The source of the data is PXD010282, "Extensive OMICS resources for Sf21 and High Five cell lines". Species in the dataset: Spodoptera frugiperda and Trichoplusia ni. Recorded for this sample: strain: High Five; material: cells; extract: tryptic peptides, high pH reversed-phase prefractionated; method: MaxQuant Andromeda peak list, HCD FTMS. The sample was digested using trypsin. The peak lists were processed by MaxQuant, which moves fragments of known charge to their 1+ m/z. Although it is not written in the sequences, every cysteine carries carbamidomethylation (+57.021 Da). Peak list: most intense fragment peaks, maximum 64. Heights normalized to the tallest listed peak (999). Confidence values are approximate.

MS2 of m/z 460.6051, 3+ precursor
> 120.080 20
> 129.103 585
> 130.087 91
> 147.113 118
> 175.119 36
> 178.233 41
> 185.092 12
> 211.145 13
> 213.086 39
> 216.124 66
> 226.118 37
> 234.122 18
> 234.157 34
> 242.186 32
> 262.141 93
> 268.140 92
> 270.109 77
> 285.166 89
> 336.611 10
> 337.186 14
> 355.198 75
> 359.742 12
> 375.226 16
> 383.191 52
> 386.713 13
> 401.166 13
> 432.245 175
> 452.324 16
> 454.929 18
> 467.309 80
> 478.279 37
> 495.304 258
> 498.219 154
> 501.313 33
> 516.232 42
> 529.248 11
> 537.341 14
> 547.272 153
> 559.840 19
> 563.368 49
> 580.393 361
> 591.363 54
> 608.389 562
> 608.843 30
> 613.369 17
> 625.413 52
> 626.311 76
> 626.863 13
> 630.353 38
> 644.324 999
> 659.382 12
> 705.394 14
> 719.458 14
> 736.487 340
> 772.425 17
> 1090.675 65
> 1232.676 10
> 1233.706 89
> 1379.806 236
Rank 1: QRPLLKPDGLDK (99%)
Modified residues: none; Chemical formula: C61H106N18O18; Mass error: +0.2 ppm; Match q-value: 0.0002; Protein: Zinc finger CCHC domain-containing protein 24-like (LOC113497484, A0A7E5VWZ5); Species: Trichoplusia ni
Peak assignments: {"147.113": "y1", "262.141": "y2", "375.226": "y3", "432.245": "y4", "547.272": "y5", "644.324": "y6", "772.425": "y7", "386.713": "y7(2+)", "285.166": "b2", "495.304": "b4", "608.389": "b5", "736.487": "b6", "559.840": "b10(2+)", "1233.706": "b11", "129.103": "y1-H2O", "130.087": "y1-NH3", "626.311": "y6-H2O", "268.140": "b2-NH3", "478.279": "b4-NH3", "591.363": "b5-NH3", "719.458": "b6-NH3", "359.742": "b6-H2O(2+)", "608.843": "b11-NH3(2+)", "467.309": "a4", "580.393": "a5", "454.929": "precursor-NH3(3+)", "1379.806": "precursor", "185.092": "PD-CO internal", "211.145": "PL internal", "213.086": "PD internal", "242.186": "LK internal", "270.109": "PDG internal", "383.191": "PDGL internal", "401.166": "DGLD internal", "452.324": "PLLK internal", "498.219": "PDGLD internal"}